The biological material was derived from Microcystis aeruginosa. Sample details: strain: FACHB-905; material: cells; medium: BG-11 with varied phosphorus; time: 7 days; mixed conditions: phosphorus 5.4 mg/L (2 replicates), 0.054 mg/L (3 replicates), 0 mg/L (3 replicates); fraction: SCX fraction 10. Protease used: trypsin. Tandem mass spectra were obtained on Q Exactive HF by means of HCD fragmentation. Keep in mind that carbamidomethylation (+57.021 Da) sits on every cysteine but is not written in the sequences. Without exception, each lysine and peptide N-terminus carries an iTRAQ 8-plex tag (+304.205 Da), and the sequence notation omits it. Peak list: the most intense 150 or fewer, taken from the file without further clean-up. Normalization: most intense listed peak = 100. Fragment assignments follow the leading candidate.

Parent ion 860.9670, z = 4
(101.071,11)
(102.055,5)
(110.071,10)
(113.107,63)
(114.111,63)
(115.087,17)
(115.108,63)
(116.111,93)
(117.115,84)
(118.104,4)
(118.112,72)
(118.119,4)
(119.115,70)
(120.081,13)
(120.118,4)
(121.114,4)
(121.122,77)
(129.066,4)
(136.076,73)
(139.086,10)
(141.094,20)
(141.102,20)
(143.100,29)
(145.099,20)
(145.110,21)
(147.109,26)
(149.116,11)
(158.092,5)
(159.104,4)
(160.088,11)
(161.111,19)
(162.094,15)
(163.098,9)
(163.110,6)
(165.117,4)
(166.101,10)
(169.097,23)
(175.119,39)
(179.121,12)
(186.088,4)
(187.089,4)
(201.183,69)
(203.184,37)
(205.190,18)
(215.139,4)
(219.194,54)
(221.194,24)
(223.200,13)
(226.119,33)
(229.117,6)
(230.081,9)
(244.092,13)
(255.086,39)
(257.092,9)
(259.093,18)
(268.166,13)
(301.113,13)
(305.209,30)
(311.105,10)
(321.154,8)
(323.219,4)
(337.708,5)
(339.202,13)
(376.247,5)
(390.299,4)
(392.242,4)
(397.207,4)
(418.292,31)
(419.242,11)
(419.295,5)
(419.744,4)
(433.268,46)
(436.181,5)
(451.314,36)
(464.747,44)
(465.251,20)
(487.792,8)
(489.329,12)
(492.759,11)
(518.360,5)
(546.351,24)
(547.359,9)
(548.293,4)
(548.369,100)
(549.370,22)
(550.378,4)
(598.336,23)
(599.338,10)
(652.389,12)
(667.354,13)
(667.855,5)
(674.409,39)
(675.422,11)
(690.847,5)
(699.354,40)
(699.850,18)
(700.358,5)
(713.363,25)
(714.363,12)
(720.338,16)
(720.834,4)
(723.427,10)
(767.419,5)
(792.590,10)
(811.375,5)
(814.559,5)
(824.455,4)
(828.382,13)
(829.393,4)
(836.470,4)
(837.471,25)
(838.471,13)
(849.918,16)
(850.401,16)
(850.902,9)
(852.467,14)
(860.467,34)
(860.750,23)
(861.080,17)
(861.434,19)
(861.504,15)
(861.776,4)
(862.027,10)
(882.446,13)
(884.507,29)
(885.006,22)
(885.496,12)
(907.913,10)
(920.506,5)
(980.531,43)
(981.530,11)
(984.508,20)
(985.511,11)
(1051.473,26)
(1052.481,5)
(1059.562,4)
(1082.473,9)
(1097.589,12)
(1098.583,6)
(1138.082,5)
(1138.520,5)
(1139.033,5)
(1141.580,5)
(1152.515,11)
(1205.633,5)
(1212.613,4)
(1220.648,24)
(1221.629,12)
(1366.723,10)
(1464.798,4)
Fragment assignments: 451.314 [y1 +K]; 548.369 [y2 +P]; 884.507 [y10(2+)]; 433.268 [b1 +Q]; 546.351 [b2 +I]; 674.409 [b3 +Q]; 837.471 [b4 +Y]; 984.508 [b5 +M(ox)]; 1097.589 [b6 +I]; 1212.613 [b7 +D]; 1220.648 [y16-NH3(2+)]; 920.506 [b5-CH4SO]; 518.360 [a2]; 268.166 [internal-PAV]; 301.113 [internal-DQG]; 397.207 [internal-PAVE]; 101.071 [immonium Q]; 102.055 [immonium E]; 136.076 [immonium Y]; 305.209 [cleaved tag]; 113.107 [reporter]; 114.111 [reporter]; 115.108 [reporter]; 116.111 [reporter]; 117.115 [reporter]; 118.104 [reporter]; 118.112 [reporter]; 118.119 [reporter]; 119.115 [reporter]; 120.118 [reporter]; 121.114 [reporter]; 121.122 [reporter]; 547.359 [b2 13C]; 549.370 [y2 13C]; 550.378 [y2 13C2]; 838.471 [b4 13C]; 885.006 [y10(2+) 13C]; 985.511 [b5 13C]; 1098.583 [b6 13C]
Match: QIQYM(ox)IDQGYIPAVEFEKDPK, probability 90%
Mods: oxidation on M5
Formula: C136[13C]21H246N35[15N]3O45S
Monoisotopic mass: 3439.8466 Da
Mass error: -2.2 ppm
Matched intensity: 44%
Bond coverage: 10 of 20
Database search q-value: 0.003
Measured neutral mass: 3439.839 Da
Order not fixed by the main ion series: Q8-I11, P12-D19